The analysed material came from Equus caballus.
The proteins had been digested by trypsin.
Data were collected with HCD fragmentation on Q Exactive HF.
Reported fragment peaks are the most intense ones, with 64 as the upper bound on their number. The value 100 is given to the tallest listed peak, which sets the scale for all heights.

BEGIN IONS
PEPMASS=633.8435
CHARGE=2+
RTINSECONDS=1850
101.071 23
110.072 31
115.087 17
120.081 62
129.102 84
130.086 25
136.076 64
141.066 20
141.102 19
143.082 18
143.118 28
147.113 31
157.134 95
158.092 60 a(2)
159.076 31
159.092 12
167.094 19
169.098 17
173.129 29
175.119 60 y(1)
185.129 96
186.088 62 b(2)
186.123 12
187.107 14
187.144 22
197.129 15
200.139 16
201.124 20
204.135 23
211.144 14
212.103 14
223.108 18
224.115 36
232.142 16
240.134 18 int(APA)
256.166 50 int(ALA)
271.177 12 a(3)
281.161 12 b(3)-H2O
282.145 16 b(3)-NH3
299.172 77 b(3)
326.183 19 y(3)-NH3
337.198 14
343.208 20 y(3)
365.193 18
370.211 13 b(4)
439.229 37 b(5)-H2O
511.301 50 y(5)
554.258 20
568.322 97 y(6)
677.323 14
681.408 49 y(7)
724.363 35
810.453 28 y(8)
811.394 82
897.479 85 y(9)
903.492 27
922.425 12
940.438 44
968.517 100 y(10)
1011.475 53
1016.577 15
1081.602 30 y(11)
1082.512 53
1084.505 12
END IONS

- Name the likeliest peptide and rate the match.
  NALASELGPAPAR
Confidence in the match: high

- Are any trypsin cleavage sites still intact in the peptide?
  Missed sites: 0.

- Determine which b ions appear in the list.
  b2, b3 and b4.

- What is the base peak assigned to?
  m/z: 968.517 | Ion: y(10) | Description: the last 10 residues (ASELGPAPAR), charge 1+

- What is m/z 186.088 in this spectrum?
  m/z 186.088 corresponds to b(2), i.e. the first 2 residues (NA), charge 1+.